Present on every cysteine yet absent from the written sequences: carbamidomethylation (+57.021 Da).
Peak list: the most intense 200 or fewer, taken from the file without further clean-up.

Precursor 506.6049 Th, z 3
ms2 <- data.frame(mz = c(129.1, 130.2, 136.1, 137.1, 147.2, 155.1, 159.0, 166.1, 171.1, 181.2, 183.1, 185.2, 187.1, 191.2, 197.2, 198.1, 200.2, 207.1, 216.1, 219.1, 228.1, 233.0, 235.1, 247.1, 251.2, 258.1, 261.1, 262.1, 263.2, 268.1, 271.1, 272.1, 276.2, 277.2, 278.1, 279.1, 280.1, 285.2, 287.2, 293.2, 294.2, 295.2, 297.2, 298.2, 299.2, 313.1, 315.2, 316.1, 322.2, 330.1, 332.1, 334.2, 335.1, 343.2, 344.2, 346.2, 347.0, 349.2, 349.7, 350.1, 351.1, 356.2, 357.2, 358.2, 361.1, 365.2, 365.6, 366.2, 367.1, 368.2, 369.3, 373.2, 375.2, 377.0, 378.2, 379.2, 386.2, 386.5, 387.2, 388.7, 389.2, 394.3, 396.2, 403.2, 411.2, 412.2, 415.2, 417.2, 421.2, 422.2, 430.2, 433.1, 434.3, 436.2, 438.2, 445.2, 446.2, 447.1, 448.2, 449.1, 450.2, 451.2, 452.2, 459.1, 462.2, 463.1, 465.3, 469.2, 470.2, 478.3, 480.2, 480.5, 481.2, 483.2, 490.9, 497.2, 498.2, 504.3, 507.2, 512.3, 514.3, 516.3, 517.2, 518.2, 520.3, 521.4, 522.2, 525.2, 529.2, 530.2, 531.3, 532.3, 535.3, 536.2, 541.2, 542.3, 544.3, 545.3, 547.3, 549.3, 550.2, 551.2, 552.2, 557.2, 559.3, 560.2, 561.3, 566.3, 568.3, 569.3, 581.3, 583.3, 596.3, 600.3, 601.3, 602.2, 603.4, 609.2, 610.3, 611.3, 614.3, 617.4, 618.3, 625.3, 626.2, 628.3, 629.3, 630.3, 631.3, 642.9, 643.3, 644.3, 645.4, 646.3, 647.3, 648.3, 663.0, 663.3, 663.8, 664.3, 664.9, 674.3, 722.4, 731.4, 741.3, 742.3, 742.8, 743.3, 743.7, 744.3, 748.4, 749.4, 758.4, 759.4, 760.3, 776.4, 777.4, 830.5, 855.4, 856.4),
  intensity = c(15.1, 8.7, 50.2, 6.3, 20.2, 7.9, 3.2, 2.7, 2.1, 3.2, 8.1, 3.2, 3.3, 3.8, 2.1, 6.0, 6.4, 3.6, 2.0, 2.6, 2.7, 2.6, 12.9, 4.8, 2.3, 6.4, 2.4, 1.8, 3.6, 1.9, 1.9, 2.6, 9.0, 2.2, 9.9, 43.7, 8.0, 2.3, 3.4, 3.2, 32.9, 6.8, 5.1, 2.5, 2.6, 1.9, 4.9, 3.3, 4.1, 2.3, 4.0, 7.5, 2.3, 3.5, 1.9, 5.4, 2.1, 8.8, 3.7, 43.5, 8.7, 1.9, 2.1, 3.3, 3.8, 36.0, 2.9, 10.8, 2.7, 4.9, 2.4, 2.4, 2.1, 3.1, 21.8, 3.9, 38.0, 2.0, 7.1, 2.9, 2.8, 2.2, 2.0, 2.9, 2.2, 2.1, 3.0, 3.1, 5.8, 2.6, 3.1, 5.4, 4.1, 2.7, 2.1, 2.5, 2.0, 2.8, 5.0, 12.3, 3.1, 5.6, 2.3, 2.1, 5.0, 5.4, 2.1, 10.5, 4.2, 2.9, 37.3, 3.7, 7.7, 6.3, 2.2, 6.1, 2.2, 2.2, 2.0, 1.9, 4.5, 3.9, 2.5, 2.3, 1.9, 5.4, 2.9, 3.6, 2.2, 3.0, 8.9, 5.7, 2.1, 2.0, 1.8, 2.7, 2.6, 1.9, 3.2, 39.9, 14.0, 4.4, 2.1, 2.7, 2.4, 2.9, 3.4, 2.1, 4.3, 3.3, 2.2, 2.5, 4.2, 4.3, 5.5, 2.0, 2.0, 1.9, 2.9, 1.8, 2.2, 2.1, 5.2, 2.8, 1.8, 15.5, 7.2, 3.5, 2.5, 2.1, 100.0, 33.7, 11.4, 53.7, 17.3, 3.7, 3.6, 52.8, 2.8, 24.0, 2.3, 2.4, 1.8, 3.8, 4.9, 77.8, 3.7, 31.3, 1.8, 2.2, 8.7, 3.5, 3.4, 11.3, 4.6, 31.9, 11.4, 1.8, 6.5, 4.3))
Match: KSVAYNIVYDAFK
Confidence: near certain, 99%
Molecular formula: C72H108N16O20
Calculated monoisotopic mass: 1516.7926 Da
Precursor mass error: +0.2 ppm
Bonds covered: 10 of 12
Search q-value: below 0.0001
Marked peaks:
- y(1)-H2O+, 129.1
- immonium Y, 136.1
- y(1)+, 147.2
- y(3)++, 183.1
- y(2)-H2O+, 276.2
- y(2)+, 294.2
- b(3)+, 315.2
- y(3)+, 365.2
- b(4)+, 386.2
- y(4)+, 480.2
- b(5)-H2O+, 531.3
- b(5)+, 549.3
- b(5)+ isotope, 550.2
- y(5)+, 643.3
- y(5)+ isotope, 644.3
- b(6)+, 663.3
- y(6)+, 742.3
- b(7)-NH3+, 759.4
- b(7)-NH3+ isotope, 760.3
- b(7)+, 776.4
- b(7)+ isotope, 777.4
- y(7)+, 855.4
- y(7)+ isotope, 856.4

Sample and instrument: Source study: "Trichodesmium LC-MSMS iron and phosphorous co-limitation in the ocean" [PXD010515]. Material from Trichodesmium erythraeum IMS101 was analysed. Sample details: strain: IMS101. Enzymatic digestion was performed using trypsin. The instrument used was Orbitrap Fusion. Expect fragment mass errors of up to 0.5 m/z.